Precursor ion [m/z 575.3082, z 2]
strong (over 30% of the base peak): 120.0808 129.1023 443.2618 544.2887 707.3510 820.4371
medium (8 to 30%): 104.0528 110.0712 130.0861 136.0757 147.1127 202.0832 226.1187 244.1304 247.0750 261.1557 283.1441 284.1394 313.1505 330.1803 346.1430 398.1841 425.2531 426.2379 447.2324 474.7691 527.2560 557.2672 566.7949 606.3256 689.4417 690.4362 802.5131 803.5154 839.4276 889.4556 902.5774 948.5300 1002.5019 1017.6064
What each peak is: y1 = 147.1127, y2 = 261.1557, y3 = 447.2324, y4 = 544.2887, y5 = 707.3510, y6 = 820.4371, y7 = 948.5300, y7 2+ = 474.7691, b2 = 202.0832, b3 = 330.1803, b4 = 443.2618, b5 = 606.3256, b7 = 889.4556, y1-H2O = 129.1023, y1-NH3 = 130.0861, y2-NH3 = 244.1304, y4-NH3 = 527.2560, b3-NH3 = 313.1505, b4-H2O = 425.2531, b4-NH3 = 426.2379, prec-NH3 2+ = 566.7949, int. PW = 284.1394, int. PWN = 398.1841, immonium Y = 136.0757
Possible sequences:
1. SNKLYPWNK [very high]
Mods: none
Elemental formula: C54H80N14O14
Precursor mass error: +3.5 ppm
Matched intensity: 68%
Cleavages seen: 7 of 8
From protein: OmpA/MotB domain protein (Celly_3258, F0RF59)
Protein's organism: Cellulophaga lytica
Measured neutral mass: 1148.602 Da
Stretches of unproven order: S1-N2

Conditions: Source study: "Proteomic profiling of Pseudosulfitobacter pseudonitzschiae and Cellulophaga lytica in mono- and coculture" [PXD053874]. Organisms in this study: Cellulophaga lytica and Pseudosulfitobacter pseudonitzschiae. Experimental condition: material: cells from agar colonies; medium: RMAR agar (1.2% agar). Digestion protease: trypsin. Data were collected with HCD fragmentation on Orbitrap Exploris 480.